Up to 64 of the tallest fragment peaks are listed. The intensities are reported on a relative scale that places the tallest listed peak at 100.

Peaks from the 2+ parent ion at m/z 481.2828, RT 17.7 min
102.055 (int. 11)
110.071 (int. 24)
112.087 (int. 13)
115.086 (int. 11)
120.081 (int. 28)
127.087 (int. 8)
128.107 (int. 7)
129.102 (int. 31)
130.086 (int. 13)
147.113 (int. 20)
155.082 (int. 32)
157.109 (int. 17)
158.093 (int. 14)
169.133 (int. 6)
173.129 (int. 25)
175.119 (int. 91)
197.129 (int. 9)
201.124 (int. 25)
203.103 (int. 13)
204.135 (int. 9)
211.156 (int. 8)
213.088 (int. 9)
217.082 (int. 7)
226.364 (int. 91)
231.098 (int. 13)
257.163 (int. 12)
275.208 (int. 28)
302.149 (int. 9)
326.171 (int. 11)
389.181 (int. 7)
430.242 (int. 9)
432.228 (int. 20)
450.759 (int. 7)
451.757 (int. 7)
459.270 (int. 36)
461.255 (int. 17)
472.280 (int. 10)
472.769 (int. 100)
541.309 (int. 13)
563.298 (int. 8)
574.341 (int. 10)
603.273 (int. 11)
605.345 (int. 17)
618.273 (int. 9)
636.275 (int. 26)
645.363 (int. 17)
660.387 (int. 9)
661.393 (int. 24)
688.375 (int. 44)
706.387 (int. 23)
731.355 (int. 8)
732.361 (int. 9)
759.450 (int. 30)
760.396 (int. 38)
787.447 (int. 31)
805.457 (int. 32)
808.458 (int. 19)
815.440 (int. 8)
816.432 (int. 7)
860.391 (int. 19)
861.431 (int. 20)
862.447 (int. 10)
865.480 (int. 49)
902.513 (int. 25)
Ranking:
1. RVTPSFVR (0.99)
Precursor error: +0.6 ppm | Cleavages seen: 6 of 7 | Protein match: Unconventional myosin-Vc (MYO5C, Q9NQX4) | Position in protein: 1682-1689 | Measured neutral mass: 960.551 Da | Stretches of unproven order: P4-S5
Annotated peaks: R-NH3 immonium at 112.087; F immonium at 120.081; y(1)-H2O+ at 157.109; y(1)-NH3+ at 158.093; y(1)+ at 175.119; y(2)-NH3+ at 257.163; p-H2O++ at 472.280; p-NH3++ at 472.769; b(5)+ at 541.309; y(5)+ at 605.345; a(6)+ at 660.387; b(6)+ at 688.375; y(6)+ at 706.387; a(7)+ at 759.450; b(7)+ at 787.447; y(7)+ at 805.457

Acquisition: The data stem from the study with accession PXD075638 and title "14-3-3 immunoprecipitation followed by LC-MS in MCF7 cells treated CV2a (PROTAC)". The sample derives from Homo sapiens. The sample: strain: MCF7; material: cells; extract: pan-14-3-3 immunoprecipitation. The peptides come from proteins digested with trypsin. Fragment spectra were generated by HCD and measured on Orbitrap Exploris 480.